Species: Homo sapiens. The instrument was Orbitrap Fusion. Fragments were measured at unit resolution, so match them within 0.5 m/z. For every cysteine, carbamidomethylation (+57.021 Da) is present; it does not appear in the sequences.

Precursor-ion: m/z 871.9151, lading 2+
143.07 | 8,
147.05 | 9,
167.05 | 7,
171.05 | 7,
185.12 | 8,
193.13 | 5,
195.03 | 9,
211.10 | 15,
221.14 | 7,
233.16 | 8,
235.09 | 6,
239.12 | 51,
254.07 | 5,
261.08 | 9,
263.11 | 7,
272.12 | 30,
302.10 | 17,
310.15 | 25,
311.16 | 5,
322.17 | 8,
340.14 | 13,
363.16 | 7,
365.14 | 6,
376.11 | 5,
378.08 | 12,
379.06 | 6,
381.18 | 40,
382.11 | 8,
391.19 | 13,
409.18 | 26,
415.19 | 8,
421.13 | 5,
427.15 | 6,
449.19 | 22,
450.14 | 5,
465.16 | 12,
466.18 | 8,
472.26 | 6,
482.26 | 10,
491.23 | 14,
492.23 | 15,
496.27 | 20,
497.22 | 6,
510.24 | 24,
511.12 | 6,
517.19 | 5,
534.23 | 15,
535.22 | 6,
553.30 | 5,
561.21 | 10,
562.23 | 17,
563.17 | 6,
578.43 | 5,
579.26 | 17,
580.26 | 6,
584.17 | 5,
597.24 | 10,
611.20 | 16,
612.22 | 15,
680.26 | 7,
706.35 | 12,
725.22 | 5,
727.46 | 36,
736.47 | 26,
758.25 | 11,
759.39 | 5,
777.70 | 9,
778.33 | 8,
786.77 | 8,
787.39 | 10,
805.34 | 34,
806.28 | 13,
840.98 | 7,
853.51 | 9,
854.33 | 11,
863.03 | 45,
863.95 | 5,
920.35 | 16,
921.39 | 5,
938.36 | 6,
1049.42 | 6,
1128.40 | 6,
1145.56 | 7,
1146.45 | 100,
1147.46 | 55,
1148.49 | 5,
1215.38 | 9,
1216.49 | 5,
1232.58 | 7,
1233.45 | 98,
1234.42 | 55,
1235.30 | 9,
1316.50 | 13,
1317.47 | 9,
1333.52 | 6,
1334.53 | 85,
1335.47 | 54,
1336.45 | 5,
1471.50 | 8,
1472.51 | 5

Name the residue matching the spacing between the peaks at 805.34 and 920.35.
The residue mass of aspartate (D) is 115.03, which matches the gap of 115.01.

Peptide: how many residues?
Peptide length = 16 residues.

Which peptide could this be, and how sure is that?
AVTHTSPEDVSFAESR[Label:13C(6)15N(4)]
P(correct): 99%

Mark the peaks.
- 1146.45: y10+
- 1233.45: y11+
- 1334.53: y12+
- 1147.46: y10+ M+1
- 1234.42: y11+ M+1
- 1335.47: y12+ M+1
- 863.03: p-H2O++
- 381.18: a4+
- 727.46: y13-H2O++ or b14-H2O++
- 805.34: y7+
- 272.12: y2+ or b3+
- 409.18: b4+
- 736.47: y13++ or b14++
- 510.24: b5+
- 579.26: b6-H2O+
- 920.35: y8+
- 492.23: b5-H2O+
- 806.28: y7+ M+1
- 1316.50: y12-H2O+
- 391.19: b4-H2O+
- 706.35: y6+
- 482.26: a5+
- 597.24: b6+
- 143.07: a2+
- 786.77: y14++
- 185.12: y1+
- 171.05: b2+
- 167.05: y1-H2O+
- 1049.42: y9+
- 511.12: b5+ M+1
- 938.36: b9+
- 472.26: y4+
- 1128.40: y10-H2O+
- 921.39: y8+ M+1

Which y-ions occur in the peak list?
y1, y4, y6, y7, y8, y9, y10, y11, y12 and y14.